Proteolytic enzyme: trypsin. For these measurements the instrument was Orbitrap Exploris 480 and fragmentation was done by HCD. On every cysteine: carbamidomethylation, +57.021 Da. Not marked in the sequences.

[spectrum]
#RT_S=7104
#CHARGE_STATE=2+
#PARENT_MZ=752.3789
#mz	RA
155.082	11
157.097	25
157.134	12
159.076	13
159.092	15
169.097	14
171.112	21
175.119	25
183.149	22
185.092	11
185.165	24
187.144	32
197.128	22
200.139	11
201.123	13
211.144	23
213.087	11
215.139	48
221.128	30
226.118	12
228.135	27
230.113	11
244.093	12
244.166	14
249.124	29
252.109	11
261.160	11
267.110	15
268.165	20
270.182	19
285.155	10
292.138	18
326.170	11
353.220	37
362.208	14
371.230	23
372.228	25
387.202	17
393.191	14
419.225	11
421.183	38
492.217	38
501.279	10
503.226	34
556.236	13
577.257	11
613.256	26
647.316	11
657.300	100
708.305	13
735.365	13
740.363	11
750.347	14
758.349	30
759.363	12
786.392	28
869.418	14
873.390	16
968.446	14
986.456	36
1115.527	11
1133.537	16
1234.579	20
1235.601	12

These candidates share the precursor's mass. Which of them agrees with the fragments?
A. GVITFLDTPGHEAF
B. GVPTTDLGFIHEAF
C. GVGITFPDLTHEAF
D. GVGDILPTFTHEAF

A fits best.

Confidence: 0.99
Matched peaks:
157.097,b2
270.182,b3
353.220,b4-18
362.208,internal ITF
371.230,b4
393.191,internal TPGH
421.183,internal PGHE
492.217,internal PGHEA
503.226,y4
657.300,y6
758.349,y7
968.446,y9-18
986.456,y9
1115.527,y10-18
1133.537,y10
1234.579,y11